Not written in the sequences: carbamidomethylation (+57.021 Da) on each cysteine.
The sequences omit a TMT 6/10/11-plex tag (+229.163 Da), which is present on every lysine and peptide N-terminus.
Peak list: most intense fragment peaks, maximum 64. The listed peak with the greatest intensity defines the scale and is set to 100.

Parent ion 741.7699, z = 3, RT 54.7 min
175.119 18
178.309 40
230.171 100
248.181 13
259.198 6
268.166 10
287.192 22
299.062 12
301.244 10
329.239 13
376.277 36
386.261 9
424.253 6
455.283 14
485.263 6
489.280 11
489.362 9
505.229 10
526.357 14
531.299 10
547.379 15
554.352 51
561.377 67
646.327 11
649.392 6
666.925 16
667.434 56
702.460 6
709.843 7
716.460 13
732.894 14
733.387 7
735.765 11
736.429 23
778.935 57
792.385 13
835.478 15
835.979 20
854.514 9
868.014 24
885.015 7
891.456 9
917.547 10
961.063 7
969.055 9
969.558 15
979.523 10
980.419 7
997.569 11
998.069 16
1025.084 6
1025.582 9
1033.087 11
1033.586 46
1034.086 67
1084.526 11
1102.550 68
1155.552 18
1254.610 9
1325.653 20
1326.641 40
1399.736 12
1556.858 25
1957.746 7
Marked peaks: cleaved tag at 230.17, y10 at 1102.55, b7++ at 561.38, y12++ at 778.94, b5 at 667.43, b4 at 554.35, y12 at 1556.86, b13++ at 868.01, b1 at 287.19, y13++ isotope at 835.98, y1 at 175.12, b9++ at 666.93, y13++ at 835.48, y16++ isotope at 969.56, b3 at 455.28, a4 at 526.36, y7 at 792.39, b10++ at 716.46, parent-H2O+++ at 735.77, y4 at 489.28, int PAV at 268.17, b14++ at 917.55, b16++ isotope at 1025.58, y16++ at 969.06, y8 at 891.46, y14++ at 885.02, b15++ at 961.06, a1 at 259.20, b16++ at 1025.08
Candidate: GPAVLPKPNVSSEVSQR [0.99]
Mods: only the fixed ones
Chemical formula: C92[13C]8H169N25[15N]2O29
Theoretical neutral mass: 2222.2789 Da
Precursor mass error: +4.0 ppm
Explained intensity: 56%
Cleavages seen: 11 of 16
Order not fixed by the main ion series: P2-A3, P6-K7, P8-N9, S11-E13

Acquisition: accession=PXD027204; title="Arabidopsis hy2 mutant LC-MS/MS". The sample analysed here came from Arabidopsis thaliana. The sample: strain: Col-4; material: seedlings; genotype: wild type; medium: half-strength Murashige and Skoog, 1% sucrose, agar; fraction: 5. Proteolytic enzyme: trypsin. MS instrument: Orbitrap Fusion Lumos | fragmentation: HCD.